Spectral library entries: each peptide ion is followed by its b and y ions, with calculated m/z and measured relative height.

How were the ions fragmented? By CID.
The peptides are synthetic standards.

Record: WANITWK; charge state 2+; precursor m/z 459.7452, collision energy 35
147.113 9 (y1)
258.124 29 (b2)
274.166 1 (y4^2)
331.187 3 (y5^2)
333.192 12 (y2)
372.167 12 (b3)
434.240 26 (y3)
485.251 6 (b4)
547.324 15 (y4)
586.298 3 (b5)
661.367 100 (y5)
732.404 41 (y6)
772.378 28 (b6)

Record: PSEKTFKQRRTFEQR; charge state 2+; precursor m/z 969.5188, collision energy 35
303.178 5 (y2)
314.135 1 (b3)
432.220 1 (y3)
442.230 2 (b4)
473.753 1 (b8^2)
543.277 1 (b5)
579.289 3 (y4)
624.850 1 (y9^2)
629.854 1 (b10^2)
680.336 9 (y5)
680.378 9 (b11^2)
690.346 3 (b6)
698.384 1 (y10^2)
748.908 2 (y11^2)
753.912 1 (b12^2)
812.955 27 (y12^2)
818.434 25 (b13^2)
818.441 25 (b7)
836.437 7 (y6)
877.476 3 (y13^2)
882.463 100 (b14^2)
920.992 4 (y14^2)
946.499 4 (b8)
992.538 2 (y7)
1102.600 8 (b9)
1120.597 3 (y8)
1248.692 1 (y9)
1258.702 5 (b10)
1359.749 1 (b11)
1395.760 1 (y10)
1496.808 1 (y11)
1506.818 3 (b12)
1635.860 11 (b13)
1763.919 3 (b14)

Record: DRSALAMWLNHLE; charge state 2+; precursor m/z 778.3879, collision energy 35
261.145 2 (y2)
272.135 1 (b2)
359.167 1 (b3)
373.187 1 (b7^2)
398.203 10 (y3)
406.208 1 (y6^2)
430.204 2 (b4)
466.226 2 (b8^2)
507.247 1 (y8^2)
512.246 11 (y4)
522.768 3 (b9^2)
543.289 8 (b5)
563.789 1 (y9^2)
579.790 2 (b10^2)
599.308 2 (y10^2)
614.326 12 (b6)
625.330 24 (y5)
648.319 77 (b11^2)
704.861 100 (b12^2)
720.874 54 (y12^2)
745.366 29 (b7)
811.410 14 (y6)
931.445 24 (b8)
942.450 8 (y7)
1013.487 7 (y8)
1044.530 34 (b9)
1126.571 2 (y9)
1158.572 49 (b10)
1197.609 1 (y10)
1284.641 2 (y11)
1295.631 8 (b11)
1408.715 1 (b12)
1440.742 1 (y12)

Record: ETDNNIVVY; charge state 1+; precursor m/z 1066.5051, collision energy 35
346.124 1 (b3)
380.218 1 (y3)
460.167 1 (b4)
493.302 2 (y4)
574.210 4 (b5)
607.345 7 (y5)
687.294 36 (b6)
721.388 3 (y6)
786.363 81 (b7)
836.415 1 (y7)
885.431 100 (b8)
937.463 1 (y8)

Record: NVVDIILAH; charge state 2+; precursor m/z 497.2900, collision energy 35
156.077 1 (y1)
214.119 29 (b2)
227.114 3 (y2)
227.145 3 (y4^2)
283.687 1 (y5^2)
313.187 15 (b3)
340.198 7 (y3)
341.200 1 (y6^2)
390.734 1 (y7^2)
428.214 3 (b4)
440.269 2 (y8^2)
453.282 10 (y4)
541.298 5 (b5)
566.366 5 (y5)
654.382 5 (b6)
681.393 31 (y6)
767.466 2 (b7)
780.461 100 (y7)
838.503 1 (b8)
879.530 1 (y8)